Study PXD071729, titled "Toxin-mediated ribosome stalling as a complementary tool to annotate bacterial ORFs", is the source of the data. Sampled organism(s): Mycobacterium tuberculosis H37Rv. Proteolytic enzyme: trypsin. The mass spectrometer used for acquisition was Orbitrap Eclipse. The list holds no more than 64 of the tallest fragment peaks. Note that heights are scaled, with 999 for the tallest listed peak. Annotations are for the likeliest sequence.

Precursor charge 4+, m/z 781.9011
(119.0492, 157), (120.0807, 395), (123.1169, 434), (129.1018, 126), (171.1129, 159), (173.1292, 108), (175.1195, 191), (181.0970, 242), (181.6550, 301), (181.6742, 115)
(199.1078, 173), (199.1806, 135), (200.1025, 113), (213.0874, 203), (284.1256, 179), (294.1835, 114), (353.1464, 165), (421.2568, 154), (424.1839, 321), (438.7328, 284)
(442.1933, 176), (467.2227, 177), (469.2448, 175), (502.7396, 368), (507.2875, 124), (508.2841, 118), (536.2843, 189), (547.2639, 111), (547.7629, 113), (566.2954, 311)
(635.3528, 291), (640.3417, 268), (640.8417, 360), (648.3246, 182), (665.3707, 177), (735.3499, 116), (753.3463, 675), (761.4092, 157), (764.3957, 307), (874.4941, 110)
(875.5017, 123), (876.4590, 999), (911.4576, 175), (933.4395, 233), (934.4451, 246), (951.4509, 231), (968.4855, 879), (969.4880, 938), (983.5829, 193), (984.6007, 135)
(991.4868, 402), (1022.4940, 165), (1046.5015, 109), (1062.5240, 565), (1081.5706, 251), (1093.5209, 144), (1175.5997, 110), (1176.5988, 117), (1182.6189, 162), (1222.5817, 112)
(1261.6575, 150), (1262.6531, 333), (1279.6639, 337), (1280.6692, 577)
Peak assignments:
- 566.2954: y5+
- 665.3707: y6+ +V
- 876.4590: y8+ +PN
- 438.7328: y8++
- 991.4868: y9+ +D
- 1062.5240: y10+ +A
- 1175.5997: y11+ +L
- 1262.6531: y12+ +S
- 213.0874: b2+ +DP
- 284.1256: b3+ +A
- 442.1933: b5+ +SA
- 753.3463: b8+ +PDV
- 951.4509: b10+ +PT
- 1022.4940: b11+ +A
- 1093.5209: b12+ +A
- 129.1018: y1-H2O+
- 761.4092: y7-H2O+
- 353.1464: b4-H2O+
- 424.1839: b5-H2O+
- 933.4395: b10-H2O+
- 469.2448: internal PTAAQ
- 120.0807: Imm-F
- 934.4451: b10-H2O+ iso1
- 1176.5988: y11+ iso1
Best candidate: DPASAPDVPTAAQLTSLLNSLADPNVSFANK
ID confidence: probable, 90%
Competing matches: nothing close
Elemental formula: C136H218N36O48; Theoretical neutral mass: 3123.5724 Da; Matched intensity: 42%; Backbone bonds with an ion: 14 of 30; Source protein: Low molecular weight antigen MTB12 (mtb12, P9WIN7)
Probably mixed in: VSIGGSDSTFLPTLGEFVDFVR/3 at m/z 781.74, with y1+ 175.1195, y3+ 421.2568, y4+ 536.2843, y5+ 635.3528, y8+ 968.4855, y9+ 1081.5706, y10+ 1182.6189